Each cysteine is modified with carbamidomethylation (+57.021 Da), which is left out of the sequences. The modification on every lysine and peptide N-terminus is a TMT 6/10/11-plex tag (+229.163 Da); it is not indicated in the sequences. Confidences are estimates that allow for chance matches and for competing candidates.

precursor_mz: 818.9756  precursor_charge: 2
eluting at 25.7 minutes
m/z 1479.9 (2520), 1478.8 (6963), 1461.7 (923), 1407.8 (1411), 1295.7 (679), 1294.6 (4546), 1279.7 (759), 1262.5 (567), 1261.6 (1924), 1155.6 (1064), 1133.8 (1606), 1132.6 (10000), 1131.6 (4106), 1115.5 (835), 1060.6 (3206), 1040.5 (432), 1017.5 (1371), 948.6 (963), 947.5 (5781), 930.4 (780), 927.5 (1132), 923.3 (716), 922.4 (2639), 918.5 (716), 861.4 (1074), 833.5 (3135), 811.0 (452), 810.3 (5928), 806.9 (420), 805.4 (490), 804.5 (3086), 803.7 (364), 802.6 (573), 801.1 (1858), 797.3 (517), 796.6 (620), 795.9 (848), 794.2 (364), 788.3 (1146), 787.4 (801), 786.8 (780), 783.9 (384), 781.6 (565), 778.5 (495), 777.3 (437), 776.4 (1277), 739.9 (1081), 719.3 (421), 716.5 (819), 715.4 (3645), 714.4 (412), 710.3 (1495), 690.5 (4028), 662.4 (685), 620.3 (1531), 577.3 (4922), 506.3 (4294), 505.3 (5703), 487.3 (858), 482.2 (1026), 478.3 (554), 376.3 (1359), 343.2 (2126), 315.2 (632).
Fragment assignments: 1132.6 b9+ | 810.3 p-H2O++ | 947.5 y7+ | 505.3 y2+ | 577.3 b3+ | 1294.6 y10+ | 1131.6 y9+ | 690.5 b4+ | 1060.6 y8+ | 833.5 y6+ | 804.5 b5+ | 343.2 b1+ | 1261.6 b10+ | 1133.8 b9+ isotope | 620.3 y3+ | 1017.5 b8+ | 376.3 y1+ | 776.4 y5+ | 861.4 b6+ | 948.6 y7+ isotope | 487.3 y2-H2O+ | 1115.5 b9-NH3+ | 787.4 b5-NH3+ | 930.4 y7-NH3+ | 918.5 b7+ | 662.4 a4+ | 1295.7 y10+ isotope | 315.2 a1+ | 1262.5 b10+ isotope | 478.3 a2+ | 805.4 b5+ isotope | 777.3 y5+ isotope | 719.3 y4+
Hits:
1. LYAINGGVDEK (0.99)
Precursor error: +7.9 ppm | Matched intensity: 65% | Bond coverage: 10 of 10 | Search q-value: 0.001 | Measured neutral mass: 1635.937 Da

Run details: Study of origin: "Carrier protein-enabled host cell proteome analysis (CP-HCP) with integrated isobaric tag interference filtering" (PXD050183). Species of origin: Escherichia coli. The protease used was trypsin. Data were collected with CID fragmentation on Orbitrap Fusion. Fragment masses are of low resolution, good to about 0.5 m/z.